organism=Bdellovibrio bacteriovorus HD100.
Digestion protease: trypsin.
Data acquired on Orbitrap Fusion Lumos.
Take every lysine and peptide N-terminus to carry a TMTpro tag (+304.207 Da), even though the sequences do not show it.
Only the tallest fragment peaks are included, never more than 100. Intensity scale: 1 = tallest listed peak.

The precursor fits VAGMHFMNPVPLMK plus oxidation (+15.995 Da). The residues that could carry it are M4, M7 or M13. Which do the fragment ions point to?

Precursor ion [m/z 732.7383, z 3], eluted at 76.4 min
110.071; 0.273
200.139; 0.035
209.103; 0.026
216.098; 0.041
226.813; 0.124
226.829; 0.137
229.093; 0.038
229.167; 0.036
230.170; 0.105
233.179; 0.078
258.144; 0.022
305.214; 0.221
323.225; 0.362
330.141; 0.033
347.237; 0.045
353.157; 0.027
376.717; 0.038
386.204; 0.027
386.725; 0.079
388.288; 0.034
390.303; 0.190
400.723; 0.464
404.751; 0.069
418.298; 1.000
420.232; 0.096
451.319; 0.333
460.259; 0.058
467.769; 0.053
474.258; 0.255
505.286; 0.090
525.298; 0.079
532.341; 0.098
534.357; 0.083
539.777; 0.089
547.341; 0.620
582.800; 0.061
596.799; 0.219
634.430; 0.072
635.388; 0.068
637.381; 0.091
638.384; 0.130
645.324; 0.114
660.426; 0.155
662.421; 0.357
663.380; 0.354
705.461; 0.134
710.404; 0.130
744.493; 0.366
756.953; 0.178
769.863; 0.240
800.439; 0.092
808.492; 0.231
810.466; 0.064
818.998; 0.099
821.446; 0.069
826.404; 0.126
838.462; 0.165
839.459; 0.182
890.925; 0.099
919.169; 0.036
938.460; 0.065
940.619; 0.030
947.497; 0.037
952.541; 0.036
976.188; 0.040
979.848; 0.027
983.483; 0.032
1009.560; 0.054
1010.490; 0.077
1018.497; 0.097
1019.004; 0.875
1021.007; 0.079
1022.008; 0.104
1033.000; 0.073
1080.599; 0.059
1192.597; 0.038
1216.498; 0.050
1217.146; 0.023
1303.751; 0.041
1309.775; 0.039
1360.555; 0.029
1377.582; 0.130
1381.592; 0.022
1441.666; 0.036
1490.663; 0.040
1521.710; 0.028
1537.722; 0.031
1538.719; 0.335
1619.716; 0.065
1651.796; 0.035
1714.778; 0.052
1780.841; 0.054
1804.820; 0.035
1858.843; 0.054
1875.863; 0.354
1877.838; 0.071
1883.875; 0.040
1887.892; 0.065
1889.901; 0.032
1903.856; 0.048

What is seen for b8++ at 596.799, b9++ at 645.324 and y4 at 808.492 fits M13 and does not fit M7. Ion(s) b5++ at 400.723, b6++ at 474.258 and b4 at 663.380: match for M13, no match for M4. VAGMHFMNPVPLM(ox)K, modified at M13.

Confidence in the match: secure, 99%
Peak assignments:
451.319 y1
808.492 y4
404.751 y4++
532.341 b3
663.380 b4
800.439 b5
400.723 b5++
474.258 b6++
539.777 b7++
1192.597 b8
596.799 b8++
645.324 b9++
534.357 y2-CH4SO
744.493 y4-CH4SO
940.619 y6-CH4SO
635.388 a4
110.071 imm. H
305.214 tag ion